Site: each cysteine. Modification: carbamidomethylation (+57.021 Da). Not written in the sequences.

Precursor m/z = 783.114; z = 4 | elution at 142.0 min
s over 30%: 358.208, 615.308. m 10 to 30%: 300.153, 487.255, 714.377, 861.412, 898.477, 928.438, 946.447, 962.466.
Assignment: EGLLFEGEALVFDNEEDM[Oxidation]ITM[Oxidation]VGAEPNK
Reliability: fairly high
Lower-ranked matches: none found
Mods: oxidation on M18 and oxidation on M21 | Share of listed intensity explained: 95% | Bond coverage: 8 of 27 | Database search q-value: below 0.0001 | Taxon: Chlamydomonas reinhardtii | Observed mass: 3128.427 Da | Stretches of unproven order: E1-L3, L4-A9, L10-I19, G23-A24, P26-K28
Fragment assignments: b3 at 300.153; y3 at 358.208; y4 at 487.255; y6 at 615.308; y7 at 714.377; y8 at 861.412; b9-H2O at 928.438; b9 at 946.447; y9 at 962.466

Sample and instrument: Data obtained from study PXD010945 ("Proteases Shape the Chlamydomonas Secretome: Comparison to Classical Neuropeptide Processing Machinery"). Sample: Chlamydomonas reinhardtii. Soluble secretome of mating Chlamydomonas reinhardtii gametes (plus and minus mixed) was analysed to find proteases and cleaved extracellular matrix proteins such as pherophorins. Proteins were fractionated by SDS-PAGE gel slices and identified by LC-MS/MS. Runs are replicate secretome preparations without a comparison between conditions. Enzyme used for proteolysis: trypsin. Run on Orbitrap Fusion.